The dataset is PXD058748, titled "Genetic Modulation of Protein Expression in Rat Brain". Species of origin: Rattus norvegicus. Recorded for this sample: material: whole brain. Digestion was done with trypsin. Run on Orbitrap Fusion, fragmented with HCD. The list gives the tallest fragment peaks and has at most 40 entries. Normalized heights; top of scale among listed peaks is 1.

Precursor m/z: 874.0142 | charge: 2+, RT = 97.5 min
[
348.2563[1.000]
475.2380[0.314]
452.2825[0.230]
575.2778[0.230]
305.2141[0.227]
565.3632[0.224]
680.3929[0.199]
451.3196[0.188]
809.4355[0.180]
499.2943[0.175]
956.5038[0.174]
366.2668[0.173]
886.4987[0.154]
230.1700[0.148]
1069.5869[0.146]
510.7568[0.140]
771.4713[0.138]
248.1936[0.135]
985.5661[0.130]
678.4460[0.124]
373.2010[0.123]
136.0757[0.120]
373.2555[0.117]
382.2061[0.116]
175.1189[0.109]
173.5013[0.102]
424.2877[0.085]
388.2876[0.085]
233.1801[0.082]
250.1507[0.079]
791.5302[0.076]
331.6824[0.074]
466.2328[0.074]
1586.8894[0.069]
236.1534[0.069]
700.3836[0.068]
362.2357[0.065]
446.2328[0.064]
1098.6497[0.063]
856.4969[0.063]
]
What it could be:
1) (tmtpro)-FLDEFLLNK(tmtpro), probability 99%
Intensity explained: 30%
Backbone bonds with an ion: 7 of 8
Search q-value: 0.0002
Observed mass: 1746.014 Da
Peak assignments: y1 451.32, y3 678.45, y4 791.53, b1 452.28, b2 565.36, b3 680.39, b4 809.44, b5 956.50, b6 1069.59, a1 424.29, intact tag 305.21